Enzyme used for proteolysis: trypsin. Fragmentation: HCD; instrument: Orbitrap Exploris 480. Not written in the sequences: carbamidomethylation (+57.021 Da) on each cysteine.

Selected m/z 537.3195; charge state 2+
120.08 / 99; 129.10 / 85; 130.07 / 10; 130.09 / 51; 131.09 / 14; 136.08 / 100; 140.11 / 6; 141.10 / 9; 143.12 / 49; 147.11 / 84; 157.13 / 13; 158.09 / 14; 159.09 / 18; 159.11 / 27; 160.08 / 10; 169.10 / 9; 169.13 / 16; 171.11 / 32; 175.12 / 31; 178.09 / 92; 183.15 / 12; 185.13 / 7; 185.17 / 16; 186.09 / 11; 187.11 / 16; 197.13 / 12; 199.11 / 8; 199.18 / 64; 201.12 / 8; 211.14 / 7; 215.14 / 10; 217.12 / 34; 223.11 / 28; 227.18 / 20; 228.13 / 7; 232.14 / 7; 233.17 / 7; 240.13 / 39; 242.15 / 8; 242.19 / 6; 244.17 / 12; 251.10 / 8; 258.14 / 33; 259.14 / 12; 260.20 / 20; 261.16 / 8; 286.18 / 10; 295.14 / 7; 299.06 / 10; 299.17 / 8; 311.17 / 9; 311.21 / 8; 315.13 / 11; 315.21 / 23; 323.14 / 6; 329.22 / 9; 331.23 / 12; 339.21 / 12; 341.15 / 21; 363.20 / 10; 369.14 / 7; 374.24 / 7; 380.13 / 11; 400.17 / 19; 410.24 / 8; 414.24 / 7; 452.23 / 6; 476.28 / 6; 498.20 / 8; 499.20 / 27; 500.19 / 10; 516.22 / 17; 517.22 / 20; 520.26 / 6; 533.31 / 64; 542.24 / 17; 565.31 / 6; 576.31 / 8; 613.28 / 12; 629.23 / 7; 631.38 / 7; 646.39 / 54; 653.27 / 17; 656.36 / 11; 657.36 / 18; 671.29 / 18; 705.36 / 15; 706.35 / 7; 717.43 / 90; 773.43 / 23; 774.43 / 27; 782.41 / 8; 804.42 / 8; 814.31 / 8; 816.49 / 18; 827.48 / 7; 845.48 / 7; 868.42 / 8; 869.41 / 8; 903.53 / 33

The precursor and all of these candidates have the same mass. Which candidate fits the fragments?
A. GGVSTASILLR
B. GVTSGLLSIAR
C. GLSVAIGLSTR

C = GLSVAIGLSTR. Matched b and y ions per candidate: 1 for A, 3 for B and 10 for C.

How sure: 99%
Assigned peaks: 175.12: y1 +R | 363.20: y3 +ST | 476.28: y4 +L | 533.31: y5 +G | 646.39: y6 +I | 717.43: y7 +A | 816.49: y8 +V | 903.53: y9 +S | 171.11: b2 +GL | 258.14: b3 +S | 158.09: y1-17 | 240.13: b3-18 | 339.21: b4-18 | 410.24: b5-18 | 143.12: a2 | 242.15: internal-AIG